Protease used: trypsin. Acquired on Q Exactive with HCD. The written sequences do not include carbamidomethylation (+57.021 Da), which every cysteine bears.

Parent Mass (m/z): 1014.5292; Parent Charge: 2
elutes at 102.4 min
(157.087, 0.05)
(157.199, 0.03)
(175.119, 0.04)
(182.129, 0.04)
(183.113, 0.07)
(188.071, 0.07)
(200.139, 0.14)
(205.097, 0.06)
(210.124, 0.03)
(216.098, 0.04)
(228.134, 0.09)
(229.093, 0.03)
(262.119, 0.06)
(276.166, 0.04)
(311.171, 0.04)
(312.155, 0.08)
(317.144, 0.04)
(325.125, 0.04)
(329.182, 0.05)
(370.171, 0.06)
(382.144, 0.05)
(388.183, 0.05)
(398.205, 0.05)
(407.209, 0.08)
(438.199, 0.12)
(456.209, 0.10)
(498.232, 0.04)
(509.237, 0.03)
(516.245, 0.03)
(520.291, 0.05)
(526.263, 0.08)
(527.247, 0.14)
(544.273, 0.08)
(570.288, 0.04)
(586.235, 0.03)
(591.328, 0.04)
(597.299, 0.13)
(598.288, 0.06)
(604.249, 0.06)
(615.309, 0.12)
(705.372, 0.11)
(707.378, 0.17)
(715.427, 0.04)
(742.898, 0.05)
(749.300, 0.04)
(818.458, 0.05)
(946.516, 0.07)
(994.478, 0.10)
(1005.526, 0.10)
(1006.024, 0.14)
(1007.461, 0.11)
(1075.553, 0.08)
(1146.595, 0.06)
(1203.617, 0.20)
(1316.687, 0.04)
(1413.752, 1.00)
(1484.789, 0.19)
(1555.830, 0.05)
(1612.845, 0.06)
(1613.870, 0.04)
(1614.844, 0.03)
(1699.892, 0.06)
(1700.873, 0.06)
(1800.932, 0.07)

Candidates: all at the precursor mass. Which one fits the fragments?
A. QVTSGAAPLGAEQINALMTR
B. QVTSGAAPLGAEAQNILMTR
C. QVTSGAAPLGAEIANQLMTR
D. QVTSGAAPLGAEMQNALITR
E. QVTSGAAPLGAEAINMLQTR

A; QVTSGAAPLGAEQINALMTR. Matching the b and y ions to the spectrum gives 23 for A, 21 for B, 21 for C, 19 for D and 19 for E.

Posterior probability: 99%
What each peak is:
175.119: y1
200.139: a2
210.124: b2-H2O
216.098: internal SGA
228.134: b2
276.166: y2
311.171: b3-H2O
312.155: b3-NH3
317.144: internal TSGA
329.182: b3
398.205: b4-H2O
407.209: y3
456.209: b5-NH3
520.291: y4
526.263: b6-H2O
527.247: b6-NH3
544.273: b6
591.328: y5
597.299: b7-H2O
598.288: b7-NH3
615.309: b7
705.372: y6
707.378: y13 2+
742.898: y14 2+
818.458: y7
946.516: y8
1005.526: precursor-H2O 2+
1006.024: precursor-NH3 2+
1075.553: y9
1146.595: y10
1203.617: y11
1413.752: y13
1484.789: y14
1555.830: y15
1612.845: y16
1699.892: y17
1800.932: y18